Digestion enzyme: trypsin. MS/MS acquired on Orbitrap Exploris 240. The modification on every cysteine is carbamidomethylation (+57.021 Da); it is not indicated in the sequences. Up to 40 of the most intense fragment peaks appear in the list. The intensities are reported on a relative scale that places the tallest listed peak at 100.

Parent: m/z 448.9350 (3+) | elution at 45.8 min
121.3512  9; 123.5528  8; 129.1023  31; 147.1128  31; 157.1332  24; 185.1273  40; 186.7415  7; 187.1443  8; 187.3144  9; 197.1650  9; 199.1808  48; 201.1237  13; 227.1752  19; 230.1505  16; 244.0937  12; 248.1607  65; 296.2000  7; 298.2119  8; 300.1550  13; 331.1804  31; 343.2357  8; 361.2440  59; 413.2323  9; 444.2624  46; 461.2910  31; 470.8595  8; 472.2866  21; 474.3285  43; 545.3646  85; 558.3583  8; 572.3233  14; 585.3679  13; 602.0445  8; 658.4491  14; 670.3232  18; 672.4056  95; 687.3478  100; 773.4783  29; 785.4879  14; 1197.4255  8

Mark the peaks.
147.11: y1 +K; 248.16: y2 +T; 361.24: y3 +L; 474.33: y4 +I; 545.36: y5 +A; 658.45: y6 +I; 773.48: y7 +D; 331.18: b3 +KAM; 444.26: b4 +L; 572.32: b5 +Q; 687.35: b6 +D; 129.10: y1-H2O; 230.15: y2-H2O; 343.24: y3-H2O; 670.32: b6-NH3; 157.13: int. IA-CO; 185.13: int. IA; 199.18: int. IL-CO; 227.18: int. IL; 244.09: int. QD; 298.21: int. IAI; 300.16: int. DIA

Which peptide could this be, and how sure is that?
KAMLQDIAILTK (99%)

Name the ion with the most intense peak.
The ion observed at m/z 687.3478 is b6. It represents the first 6 residues (KAMLQD), charge 1+.

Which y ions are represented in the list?
y1, y2, y3, y4, y5, y6 and y7.

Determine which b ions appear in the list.
b3, b4, b5 and b6.